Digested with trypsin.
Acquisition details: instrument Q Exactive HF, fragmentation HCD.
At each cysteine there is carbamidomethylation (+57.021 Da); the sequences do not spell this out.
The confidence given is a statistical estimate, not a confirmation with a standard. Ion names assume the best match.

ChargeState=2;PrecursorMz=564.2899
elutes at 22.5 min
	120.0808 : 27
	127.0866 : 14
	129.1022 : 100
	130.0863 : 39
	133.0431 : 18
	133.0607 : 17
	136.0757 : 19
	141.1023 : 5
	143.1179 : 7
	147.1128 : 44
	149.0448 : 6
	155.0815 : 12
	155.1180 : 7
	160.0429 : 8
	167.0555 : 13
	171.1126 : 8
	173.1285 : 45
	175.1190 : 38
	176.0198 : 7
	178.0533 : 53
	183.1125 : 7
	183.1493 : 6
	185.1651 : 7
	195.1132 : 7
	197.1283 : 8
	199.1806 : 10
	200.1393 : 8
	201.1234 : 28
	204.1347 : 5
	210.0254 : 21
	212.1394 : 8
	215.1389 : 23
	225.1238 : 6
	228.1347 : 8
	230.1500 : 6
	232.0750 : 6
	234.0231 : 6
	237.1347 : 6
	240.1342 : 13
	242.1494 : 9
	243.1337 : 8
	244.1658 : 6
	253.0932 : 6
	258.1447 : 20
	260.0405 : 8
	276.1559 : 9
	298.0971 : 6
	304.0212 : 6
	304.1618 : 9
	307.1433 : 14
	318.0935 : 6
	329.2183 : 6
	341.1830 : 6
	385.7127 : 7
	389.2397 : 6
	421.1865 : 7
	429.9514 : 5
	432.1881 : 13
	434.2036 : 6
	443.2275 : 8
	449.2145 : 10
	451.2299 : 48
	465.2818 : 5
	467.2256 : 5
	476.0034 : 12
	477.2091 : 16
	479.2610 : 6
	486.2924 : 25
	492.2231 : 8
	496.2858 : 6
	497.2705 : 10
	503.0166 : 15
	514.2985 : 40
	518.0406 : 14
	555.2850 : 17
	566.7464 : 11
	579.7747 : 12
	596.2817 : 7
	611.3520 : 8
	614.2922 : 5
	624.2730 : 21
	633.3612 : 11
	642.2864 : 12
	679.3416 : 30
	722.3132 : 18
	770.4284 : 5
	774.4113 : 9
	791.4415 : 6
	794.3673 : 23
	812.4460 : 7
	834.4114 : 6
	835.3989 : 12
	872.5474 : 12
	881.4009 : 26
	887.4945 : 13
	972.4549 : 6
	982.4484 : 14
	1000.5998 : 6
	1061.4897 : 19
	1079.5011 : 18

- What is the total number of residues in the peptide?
  Residue count: 9.

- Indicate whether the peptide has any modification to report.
  Nope.

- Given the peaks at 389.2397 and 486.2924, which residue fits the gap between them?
  The residue matching the gap of 97.0527 is proline (P), residue mass 97.0528.

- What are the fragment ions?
  147.1128 [y1 +K], 276.1559 [y2 +E], 389.2397 [y3 +L], 486.2924 [y4 +P], 633.3612 [y5 +F], 385.7127 [y6++ +H], 443.2275 [y7++ +D], 243.1337 [b2 +EL], 642.2864 [b5 +DHF], 129.1022 [y1-H2O], 130.0863 [y1-NH3], 258.1447 [y2-H2O], 225.1238 [b2-H2O], 477.2091 [b4-H2O], 624.2730 [b5-H2O], 834.4114 [b7-H2O], 215.1389 [a2], 614.2922 [a5], 555.2850 [p-H2O++], 120.0808 [immonium F]

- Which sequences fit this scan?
    ELDHFPLEK, probability 99%
Looks chimeric with: KTVQGPPTSDDIFER, 3+, precursor 563.95. Ions: 175.1190 [y1], 230.1500 [b2], 304.1618 [y2], 329.2183 [b3], 451.2299 [y3], 514.2985 [b5], 611.3520 [b6], 679.3416 [y5], 794.3673 [y6], 881.4009 [y7], 982.4484 [y8], 1079.5011 [y9]